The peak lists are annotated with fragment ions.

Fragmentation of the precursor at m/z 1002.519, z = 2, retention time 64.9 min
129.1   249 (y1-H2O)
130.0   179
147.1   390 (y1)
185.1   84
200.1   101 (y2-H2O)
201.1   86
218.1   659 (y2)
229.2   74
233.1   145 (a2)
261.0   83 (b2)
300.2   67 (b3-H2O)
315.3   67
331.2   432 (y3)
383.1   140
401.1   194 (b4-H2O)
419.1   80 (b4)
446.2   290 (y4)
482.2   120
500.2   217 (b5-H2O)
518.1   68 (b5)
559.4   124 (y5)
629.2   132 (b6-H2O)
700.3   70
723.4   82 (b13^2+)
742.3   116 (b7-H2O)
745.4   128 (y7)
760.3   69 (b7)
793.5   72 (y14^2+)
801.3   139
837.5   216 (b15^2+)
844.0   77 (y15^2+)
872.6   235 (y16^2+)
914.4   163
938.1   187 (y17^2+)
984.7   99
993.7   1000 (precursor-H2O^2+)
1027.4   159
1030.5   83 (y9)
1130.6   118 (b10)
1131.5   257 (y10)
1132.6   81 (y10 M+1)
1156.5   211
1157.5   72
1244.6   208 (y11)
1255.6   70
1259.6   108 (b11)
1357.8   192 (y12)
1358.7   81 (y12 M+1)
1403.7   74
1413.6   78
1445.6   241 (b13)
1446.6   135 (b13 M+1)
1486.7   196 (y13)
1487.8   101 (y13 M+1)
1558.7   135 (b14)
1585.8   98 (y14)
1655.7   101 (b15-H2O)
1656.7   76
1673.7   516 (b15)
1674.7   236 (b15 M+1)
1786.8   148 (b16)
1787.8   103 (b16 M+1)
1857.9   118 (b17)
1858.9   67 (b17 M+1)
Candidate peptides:
  EMGTVELLTREGEIDIAK (near certain)
PTMs: none
Monoisotopic mass: 2003.0245 Da
Matched intensity: 82%
Bond coverage: 16 of 17
Observed mass: 2003.023 Da
Residues the ladder does not order: G12-E13

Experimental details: Proteolysis: trypsin. Data were collected with HCD fragmentation on Orbitrap Fusion. Fragment masses are of low resolution, good to about 0.5 m/z.